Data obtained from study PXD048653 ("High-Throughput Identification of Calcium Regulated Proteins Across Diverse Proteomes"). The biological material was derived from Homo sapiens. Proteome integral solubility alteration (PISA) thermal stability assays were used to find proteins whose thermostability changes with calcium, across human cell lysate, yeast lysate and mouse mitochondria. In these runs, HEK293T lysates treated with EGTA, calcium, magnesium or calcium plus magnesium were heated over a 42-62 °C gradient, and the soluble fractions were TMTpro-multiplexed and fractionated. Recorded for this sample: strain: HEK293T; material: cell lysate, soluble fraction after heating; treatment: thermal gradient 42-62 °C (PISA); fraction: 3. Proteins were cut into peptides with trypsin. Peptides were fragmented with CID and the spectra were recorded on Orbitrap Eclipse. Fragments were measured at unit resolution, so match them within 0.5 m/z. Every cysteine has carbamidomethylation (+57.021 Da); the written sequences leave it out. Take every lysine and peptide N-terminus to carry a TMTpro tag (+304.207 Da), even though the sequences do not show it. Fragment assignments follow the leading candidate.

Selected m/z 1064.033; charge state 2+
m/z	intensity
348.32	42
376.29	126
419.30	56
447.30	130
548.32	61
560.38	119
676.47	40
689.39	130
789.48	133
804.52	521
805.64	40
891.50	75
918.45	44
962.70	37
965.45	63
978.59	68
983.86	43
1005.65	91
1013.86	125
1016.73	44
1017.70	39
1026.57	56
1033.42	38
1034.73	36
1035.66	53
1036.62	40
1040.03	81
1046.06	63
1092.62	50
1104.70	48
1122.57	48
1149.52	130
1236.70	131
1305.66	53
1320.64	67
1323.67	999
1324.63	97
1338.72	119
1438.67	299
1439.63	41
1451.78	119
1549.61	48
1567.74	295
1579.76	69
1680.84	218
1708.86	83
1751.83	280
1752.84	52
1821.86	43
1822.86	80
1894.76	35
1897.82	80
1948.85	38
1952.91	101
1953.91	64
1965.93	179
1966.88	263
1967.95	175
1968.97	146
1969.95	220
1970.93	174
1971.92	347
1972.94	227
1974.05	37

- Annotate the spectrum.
  y4 548.32, y5 +Q 676.47, y6 +L 789.48, y7 +E 918.45, y8 +S 1005.65, y9 +S 1092.62, y10 +G 1149.52, y11 +S 1236.70, y12 +S 1323.67, y13 +D 1438.67, y14 +E 1567.74, y15 +L 1680.84, y16 +A 1751.83, b1 +A 376.29, b2 +A 447.30, b3 +L 560.38, b4 +E 689.39, b5 +D 804.52, b6 +S 891.50, b7 +S 978.59, b8 +G 1035.66, b9 +S 1122.57, b11 +SE 1338.72, b12 +L 1451.78, b13 +Q 1579.76, b14 +E 1708.86, b15 +I 1821.86, b16 +M 1952.91, y12-H2O 1305.66, y14-H2O 1549.61, b9-H2O 1104.70, b11-H2O 1320.64, a1 348.32, b5 iso1 805.64, b8 iso1 1036.62, y12 iso1 1324.63, y13 iso1 1439.63, y16 iso1 1752.84, b16 iso1 1953.91

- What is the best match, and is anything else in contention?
  AALEDSSGSSELQEIMR
Confidence: firm
Not ruled out: none in contention

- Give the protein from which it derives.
  Epidermal growth factor receptor kinase substrate 8 (EPS8, Q12929), residues 782 to 798.

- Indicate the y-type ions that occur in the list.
  y4, y5, y6, y7, y8, y9, y10, y11, y12, y13, y14, y15 and y16.